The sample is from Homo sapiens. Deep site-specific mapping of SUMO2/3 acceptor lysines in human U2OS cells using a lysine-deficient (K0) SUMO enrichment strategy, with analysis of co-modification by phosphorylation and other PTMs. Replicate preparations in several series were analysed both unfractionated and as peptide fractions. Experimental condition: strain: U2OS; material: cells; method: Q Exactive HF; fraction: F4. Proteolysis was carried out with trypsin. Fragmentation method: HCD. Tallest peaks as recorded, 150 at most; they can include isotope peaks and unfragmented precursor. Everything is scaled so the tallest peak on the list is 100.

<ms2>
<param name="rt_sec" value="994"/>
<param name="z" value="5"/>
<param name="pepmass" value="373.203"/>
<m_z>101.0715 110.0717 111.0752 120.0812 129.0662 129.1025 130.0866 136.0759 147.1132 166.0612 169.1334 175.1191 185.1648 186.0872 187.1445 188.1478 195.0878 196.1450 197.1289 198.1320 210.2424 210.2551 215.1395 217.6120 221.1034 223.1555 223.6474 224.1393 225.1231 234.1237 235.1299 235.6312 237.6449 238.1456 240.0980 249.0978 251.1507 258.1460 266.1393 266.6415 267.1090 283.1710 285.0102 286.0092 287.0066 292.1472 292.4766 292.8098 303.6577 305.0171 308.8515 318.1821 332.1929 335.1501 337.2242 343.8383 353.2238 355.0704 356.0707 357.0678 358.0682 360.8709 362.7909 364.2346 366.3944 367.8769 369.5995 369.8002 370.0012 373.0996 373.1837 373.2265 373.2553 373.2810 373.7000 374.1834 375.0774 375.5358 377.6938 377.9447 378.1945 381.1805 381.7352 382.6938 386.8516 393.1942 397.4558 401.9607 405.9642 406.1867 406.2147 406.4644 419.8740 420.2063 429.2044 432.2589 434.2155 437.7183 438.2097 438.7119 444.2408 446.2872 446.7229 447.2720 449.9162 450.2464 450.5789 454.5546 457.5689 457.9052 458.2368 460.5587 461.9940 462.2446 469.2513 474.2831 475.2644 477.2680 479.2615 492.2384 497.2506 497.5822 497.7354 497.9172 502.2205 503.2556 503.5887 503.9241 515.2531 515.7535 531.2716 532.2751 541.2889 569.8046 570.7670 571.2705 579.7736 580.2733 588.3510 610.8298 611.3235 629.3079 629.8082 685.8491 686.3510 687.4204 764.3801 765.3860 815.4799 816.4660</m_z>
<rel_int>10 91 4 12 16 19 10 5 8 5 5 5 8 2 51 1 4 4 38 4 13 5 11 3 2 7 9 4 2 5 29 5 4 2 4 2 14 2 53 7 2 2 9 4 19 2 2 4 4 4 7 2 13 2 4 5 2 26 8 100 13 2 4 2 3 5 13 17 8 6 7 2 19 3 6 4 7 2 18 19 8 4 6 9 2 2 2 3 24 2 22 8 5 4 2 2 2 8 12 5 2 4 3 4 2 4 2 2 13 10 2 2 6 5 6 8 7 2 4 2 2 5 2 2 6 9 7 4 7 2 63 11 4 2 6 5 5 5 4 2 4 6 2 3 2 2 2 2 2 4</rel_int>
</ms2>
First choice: QILHLVEHQGTHHGQK - firm
Chemical formula: C81H128N28O23
Matched intensity: 35%
Cleavages seen: 11 of 15
Protein: Zinc finger protein 256 (ZNF256, Q9Y2P7)
Residues: 101-116
Protein's organism: Homo sapiens
Measured neutral mass: 1860.979 Da
Order not shown by the fragments: Q1-L3, G10-T11, G14-Q15
Annotation: 147.1132 [y1], 332.1929 [y3], 469.2513 [y4], 235.1299 [y4^2+], 303.6577 [y5^2+], 764.3801 [y7], 382.6938 [y7^2+], 446.7229 [y8^2+], 515.2531 [y9^2+], 343.8383 [y9^3+], 579.7736 [y10^2+], 386.8516 [y10^3+], 629.3079 [y11^2+], 419.8740 [y11^3+], 685.8491 [y12^2+], 457.5689 [y12^3+], 503.2556 [y13^3+], 129.1025 [y1-H2O], 130.0866 [y1-NH3], 258.1460 [y2-NH3], 437.7183 [y8-H2O^2+], 438.2097 [y8-NH3^2+], 570.7670 [y10-H2O^2+], 224.1393 [b2-H2O], 225.1231 [b2-NH3], 337.2242 [b3-H2O], 474.2831 [b4-H2O], 475.2644 [b4-NH3], 237.6449 [b4-H2O^2+], 588.3510 [b5-NH3], 687.4204 [b6-NH3], 815.4799 [b7-H2O], 816.4660 [b7-NH3], 477.2680 [b8-NH3^2+], 541.2889 [b9-NH3^2+], 569.8046 [b10-NH3^2+], 101.0715 [a1], 369.5995 [prec-H2O^5+], 369.8002 [prec-NH3^5+], 364.2346 [int ILH], 479.2615 [int HLVE], 110.0717 [H immonium], 111.0752 [H immonium isotope], 235.6312 [y4^2+ isotope], 238.1456 [b4-H2O^2+ isotope], 370.0012 [prec-NH3^5+ isotope], 420.2063 [y11^3+ isotope], 438.7119 [y8-NH3^2+ isotope], 457.9052 [y12^3+ isotope], 458.2368 [y12^3+ 2nd isotope], 503.5887 [y13^3+ isotope], 503.9241 [y13^3+ 2nd isotope], 515.7535 [y9^2+ isotope], 571.2705 [y10-H2O^2+ isotope], 580.2733 [y10^2+ isotope], 629.8082 [y11^2+ isotope], 686.3510 [y12^2+ isotope], 765.3860 [y7 isotope]